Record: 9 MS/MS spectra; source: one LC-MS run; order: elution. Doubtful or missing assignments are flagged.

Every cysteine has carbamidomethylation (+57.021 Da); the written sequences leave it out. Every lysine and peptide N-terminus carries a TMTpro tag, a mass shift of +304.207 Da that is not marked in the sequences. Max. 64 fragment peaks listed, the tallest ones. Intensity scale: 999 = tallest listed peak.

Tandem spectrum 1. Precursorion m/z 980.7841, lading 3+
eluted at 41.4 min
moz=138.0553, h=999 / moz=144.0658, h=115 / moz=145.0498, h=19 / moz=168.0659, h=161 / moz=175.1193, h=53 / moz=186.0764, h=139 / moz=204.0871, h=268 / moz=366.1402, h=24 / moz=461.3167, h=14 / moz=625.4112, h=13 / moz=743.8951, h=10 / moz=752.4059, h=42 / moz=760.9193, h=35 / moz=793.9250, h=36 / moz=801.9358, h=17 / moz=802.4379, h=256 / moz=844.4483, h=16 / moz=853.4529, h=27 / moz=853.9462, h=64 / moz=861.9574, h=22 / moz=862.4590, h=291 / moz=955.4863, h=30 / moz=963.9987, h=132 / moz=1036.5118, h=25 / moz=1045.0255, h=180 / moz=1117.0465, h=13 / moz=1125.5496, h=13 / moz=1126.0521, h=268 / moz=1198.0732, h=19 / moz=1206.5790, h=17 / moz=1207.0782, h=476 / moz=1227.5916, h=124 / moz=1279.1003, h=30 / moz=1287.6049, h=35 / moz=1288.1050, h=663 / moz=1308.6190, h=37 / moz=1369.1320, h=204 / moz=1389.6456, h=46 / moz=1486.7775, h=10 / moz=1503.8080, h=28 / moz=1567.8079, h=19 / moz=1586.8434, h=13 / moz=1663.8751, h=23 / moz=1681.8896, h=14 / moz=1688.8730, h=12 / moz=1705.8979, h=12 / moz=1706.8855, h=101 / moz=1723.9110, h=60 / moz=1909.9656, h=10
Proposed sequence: RFN(+1419.50)GSVSFFR
Conf.: 90%
Identified fragments:
y1 175.1193
b1 461.3167
ox HexNAc fragment 138.0553
ox HexNAc fragment 144.0658
ox HexNAc-2H2O 168.0659
ox HexNAc-H2O 186.0764
ox HexNAc 204.0871
ox HexHexNAc 366.1402
Y0^2+ 760.9193
Y1^2+ 862.4590
Y2^2+ 963.9987
Y3^2+ 1045.0255
Y4^2+ 1126.0521
Y5^2+ 1207.0782
Y1 1723.9110

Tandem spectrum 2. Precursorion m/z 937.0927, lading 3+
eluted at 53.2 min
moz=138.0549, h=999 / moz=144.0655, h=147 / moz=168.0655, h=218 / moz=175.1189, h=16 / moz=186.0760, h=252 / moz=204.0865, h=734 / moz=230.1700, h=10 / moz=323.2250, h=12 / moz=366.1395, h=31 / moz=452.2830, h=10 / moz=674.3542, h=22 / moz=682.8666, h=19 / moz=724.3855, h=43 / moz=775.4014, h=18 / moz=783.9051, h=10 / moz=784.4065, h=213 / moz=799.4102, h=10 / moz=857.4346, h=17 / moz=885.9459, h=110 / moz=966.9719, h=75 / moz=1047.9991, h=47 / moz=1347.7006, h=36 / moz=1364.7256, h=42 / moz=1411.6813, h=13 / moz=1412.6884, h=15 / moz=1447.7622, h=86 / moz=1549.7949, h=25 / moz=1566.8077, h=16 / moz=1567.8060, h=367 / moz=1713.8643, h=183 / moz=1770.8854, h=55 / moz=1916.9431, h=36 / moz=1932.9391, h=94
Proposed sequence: FN(+1444.53)GSVSFFR
Conf.: 90%
Identified fragments:
y1 175.1189
y7 799.4102
b1 452.2830
y6-H2O 724.3855
ox HexNAc fragment 138.0549
ox HexNAc fragment 144.0655
ox HexNAc-2H2O 168.0655
ox HexNAc-H2O 186.0760
ox HexNAc 204.0865
ox HexHexNAc 366.1395
Y0^2+ 682.8666
Y1^2+ 784.4065
Y1+Fuc^2+ 857.4346
Y2^2+ 885.9459
Y3^2+ 966.9719
Y4^2+ 1047.9991
Y0 1364.7256
Y1 1567.8060
Y1+Fuc 1713.8643
Y2 1770.8854
Y2+Fuc 1916.9431
Y3 1932.9391

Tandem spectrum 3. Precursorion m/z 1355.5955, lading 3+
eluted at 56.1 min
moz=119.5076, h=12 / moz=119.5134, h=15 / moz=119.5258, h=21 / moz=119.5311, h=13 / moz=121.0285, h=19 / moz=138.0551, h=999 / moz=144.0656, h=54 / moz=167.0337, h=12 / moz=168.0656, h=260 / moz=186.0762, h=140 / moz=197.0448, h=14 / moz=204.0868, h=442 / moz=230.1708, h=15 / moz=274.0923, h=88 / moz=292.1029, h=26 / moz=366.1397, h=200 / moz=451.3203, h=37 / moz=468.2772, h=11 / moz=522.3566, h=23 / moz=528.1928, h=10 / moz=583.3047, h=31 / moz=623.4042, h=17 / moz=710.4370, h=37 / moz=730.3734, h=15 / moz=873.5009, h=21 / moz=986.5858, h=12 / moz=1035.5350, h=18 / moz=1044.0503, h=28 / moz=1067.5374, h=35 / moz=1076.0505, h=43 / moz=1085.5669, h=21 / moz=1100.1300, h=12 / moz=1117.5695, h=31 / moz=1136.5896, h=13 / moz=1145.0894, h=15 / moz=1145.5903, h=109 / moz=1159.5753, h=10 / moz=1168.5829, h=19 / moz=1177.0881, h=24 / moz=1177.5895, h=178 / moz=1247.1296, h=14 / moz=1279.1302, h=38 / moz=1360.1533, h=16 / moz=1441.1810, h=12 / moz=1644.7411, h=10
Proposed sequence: YDFN(+1913.68)SSM(+15.99)LYSTAK
Conf.: 90%
Identified fragments:
y1 451.3203
y2 522.3566
y3 623.4042
y4 710.4370
y5 873.5009
y6 986.5858
b1 468.2772
b2 583.3047
b3 730.3734
ox HexNAc fragment 138.0551
ox HexNAc fragment 144.0656
ox HexNAc-2H2O 168.0656
ox HexNAc-H2O 186.0762
ox HexNAc 204.0868
ox NeuAc-H2O 274.0923
ox NeuAc 292.1029
ox HexHexNAc 366.1397
ox Hex2HexNAc 528.1928
Y0^2+ 1076.0505
Y1^2+ 1177.5895
Y2^2+ 1279.1302
Y3^2+ 1360.1533
Y4^2+ 1441.1810

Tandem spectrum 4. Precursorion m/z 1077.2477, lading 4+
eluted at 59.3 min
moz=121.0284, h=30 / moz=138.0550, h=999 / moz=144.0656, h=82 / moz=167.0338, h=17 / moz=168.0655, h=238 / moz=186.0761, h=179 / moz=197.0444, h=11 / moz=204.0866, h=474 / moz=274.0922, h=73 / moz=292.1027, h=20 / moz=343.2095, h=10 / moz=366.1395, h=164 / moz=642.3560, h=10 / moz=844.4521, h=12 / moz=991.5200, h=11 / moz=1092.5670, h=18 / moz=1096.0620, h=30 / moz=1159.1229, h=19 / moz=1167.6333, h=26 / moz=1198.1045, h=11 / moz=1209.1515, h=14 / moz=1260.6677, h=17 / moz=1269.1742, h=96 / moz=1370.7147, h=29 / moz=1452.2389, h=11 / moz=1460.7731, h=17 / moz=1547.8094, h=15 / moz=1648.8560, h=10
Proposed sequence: GPNLTSPASITFTTGLEAPR plus an N-glycan near 1972 Da; its composition is open
Conf.: 90%
Identified fragments:
y3 343.2095
y6 642.3560
y8 844.4521
y9 991.5200
y10 1092.5670
y14 1460.7731
y15 1547.8094
y16 1648.8560
ox HexNAc fragment 138.0550
ox HexNAc fragment 144.0656
ox HexNAc-2H2O 168.0655
ox HexNAc-H2O 186.0761
ox HexNAc 204.0866
ox HexHexNAc 366.1395
Y0^2+ 1167.6333
Y1^2+ 1269.1742
Y2^2+ 1370.7147

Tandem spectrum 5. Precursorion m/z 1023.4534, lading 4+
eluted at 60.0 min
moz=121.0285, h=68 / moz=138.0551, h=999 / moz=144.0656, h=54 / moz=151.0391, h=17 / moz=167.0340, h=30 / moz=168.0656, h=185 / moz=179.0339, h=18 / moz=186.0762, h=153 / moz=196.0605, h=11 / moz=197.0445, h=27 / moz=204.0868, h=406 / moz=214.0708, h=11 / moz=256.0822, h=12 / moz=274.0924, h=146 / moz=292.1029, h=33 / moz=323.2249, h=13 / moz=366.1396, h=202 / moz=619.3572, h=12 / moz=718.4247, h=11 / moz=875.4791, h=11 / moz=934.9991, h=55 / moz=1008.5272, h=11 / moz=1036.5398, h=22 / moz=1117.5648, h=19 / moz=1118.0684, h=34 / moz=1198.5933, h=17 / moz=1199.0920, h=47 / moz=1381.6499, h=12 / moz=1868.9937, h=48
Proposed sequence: unknown

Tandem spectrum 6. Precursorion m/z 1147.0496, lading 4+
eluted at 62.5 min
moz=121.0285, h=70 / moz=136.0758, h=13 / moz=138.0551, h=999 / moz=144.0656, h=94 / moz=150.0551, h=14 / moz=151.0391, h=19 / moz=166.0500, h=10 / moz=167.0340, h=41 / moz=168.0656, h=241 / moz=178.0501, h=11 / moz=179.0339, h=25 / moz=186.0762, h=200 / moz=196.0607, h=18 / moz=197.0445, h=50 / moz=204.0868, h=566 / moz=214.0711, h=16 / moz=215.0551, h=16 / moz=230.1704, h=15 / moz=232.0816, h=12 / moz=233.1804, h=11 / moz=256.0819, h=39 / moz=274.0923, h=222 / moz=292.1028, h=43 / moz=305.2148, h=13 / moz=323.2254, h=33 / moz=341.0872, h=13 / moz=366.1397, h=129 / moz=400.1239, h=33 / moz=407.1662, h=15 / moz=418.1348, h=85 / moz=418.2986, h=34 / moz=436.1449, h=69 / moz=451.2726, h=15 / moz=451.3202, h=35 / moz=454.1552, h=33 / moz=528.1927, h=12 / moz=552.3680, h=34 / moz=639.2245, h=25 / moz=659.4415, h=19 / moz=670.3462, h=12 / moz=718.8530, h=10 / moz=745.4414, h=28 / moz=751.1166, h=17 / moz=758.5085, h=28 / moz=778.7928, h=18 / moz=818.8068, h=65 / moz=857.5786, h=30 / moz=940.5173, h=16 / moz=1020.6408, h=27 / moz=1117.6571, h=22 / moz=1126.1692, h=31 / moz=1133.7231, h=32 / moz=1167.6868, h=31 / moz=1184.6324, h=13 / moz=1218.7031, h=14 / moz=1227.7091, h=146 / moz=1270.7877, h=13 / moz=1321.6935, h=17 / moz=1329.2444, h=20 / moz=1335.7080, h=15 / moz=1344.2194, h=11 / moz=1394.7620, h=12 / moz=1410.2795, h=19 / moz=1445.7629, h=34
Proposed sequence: unidentified

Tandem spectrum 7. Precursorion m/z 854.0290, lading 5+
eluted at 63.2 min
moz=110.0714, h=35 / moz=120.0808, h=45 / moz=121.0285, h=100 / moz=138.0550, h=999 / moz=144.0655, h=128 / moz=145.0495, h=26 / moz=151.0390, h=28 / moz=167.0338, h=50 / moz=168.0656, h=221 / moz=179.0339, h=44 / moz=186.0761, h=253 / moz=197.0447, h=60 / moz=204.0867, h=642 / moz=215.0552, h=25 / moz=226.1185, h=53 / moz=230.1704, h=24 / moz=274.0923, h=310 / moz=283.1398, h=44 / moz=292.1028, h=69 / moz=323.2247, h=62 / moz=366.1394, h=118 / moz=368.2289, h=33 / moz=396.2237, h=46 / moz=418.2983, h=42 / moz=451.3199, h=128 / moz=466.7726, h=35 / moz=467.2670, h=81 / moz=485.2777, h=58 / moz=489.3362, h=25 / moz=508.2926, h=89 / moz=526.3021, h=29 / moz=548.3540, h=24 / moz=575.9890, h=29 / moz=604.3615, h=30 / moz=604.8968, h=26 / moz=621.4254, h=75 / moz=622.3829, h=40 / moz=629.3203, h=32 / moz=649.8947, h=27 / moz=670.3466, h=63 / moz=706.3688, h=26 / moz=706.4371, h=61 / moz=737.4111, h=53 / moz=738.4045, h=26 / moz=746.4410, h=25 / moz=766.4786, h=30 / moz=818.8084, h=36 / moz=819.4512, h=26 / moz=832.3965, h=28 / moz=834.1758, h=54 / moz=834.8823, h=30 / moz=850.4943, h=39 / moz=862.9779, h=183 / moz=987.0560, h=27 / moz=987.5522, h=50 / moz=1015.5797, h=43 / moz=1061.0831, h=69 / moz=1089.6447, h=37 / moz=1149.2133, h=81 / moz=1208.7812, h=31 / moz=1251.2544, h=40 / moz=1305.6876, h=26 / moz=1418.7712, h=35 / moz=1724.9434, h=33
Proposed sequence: unidentified

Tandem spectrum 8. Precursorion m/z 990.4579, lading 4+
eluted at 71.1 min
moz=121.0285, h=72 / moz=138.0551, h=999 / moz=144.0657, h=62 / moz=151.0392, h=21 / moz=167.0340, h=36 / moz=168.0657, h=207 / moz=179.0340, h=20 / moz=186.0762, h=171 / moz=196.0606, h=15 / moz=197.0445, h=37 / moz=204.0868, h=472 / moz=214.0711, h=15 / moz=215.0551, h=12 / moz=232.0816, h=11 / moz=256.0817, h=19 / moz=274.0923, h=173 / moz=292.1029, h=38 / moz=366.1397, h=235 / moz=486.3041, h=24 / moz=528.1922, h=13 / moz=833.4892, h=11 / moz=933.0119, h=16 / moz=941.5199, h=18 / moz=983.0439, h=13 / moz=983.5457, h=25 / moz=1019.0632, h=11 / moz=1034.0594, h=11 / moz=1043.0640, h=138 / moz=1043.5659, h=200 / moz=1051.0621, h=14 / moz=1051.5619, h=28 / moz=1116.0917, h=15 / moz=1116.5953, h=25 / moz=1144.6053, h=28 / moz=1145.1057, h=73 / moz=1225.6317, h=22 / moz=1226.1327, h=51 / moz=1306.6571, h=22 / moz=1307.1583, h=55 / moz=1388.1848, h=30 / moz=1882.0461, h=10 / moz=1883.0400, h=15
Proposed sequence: unassigned

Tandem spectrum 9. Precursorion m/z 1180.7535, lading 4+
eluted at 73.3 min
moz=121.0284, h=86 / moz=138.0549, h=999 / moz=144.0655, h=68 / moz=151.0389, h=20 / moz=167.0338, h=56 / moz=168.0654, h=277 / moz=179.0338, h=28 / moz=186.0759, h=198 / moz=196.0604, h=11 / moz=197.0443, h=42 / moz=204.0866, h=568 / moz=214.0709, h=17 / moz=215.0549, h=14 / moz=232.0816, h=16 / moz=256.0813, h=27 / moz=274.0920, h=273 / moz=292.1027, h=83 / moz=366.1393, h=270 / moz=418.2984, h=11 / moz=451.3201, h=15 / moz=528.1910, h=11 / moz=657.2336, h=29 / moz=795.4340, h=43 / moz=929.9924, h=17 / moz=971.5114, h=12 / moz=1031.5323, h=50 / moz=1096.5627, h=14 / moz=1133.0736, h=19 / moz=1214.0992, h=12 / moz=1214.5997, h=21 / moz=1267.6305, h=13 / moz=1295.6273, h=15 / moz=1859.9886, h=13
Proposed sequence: LGN(+2861.00)WSAMPSCK
Conf.: 90%
Identified fragments:
y1 451.3201
y4 795.4340
b1 418.2984
ox HexNAc fragment 138.0549
ox HexNAc fragment 144.0655
ox HexNAc-2H2O 168.0654
ox HexNAc-H2O 186.0759
ox HexNAc 204.0866
ox NeuAc-H2O 274.0920
ox NeuAc 292.1027
ox HexHexNAc 366.1393
ox Hex2HexNAc 528.1910
ox HexHexNAcNeuAc 657.2336
Y0^2+ 929.9924
Y1^2+ 1031.5323
Y2^2+ 1133.0736
Y3^2+ 1214.0992
Y3^2+ 13C 1214.5997

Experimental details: The analysed material came from Homo sapiens. Glycoproteomic profiling of human aortic valve leaflets to study extracellular matrix and proteoglycan (hyalectan) remodeling in calcific aortic valve disease. Control valves from transplant donors were compared with noncalcified and calcified regions of diseased valves, multiplexed by TMTpro labelling with a pooled reference channel. The sample: material: aortic valve leaflet; extract: guanidine HCl extract, glycopeptide enriched (HILIC-Z); multiplexed groups: control valve, noncalcified and calcified regions of diseased valve, pooled reference. The protease used was trypsin. These are HCD spectra acquired on Orbitrap Ascend.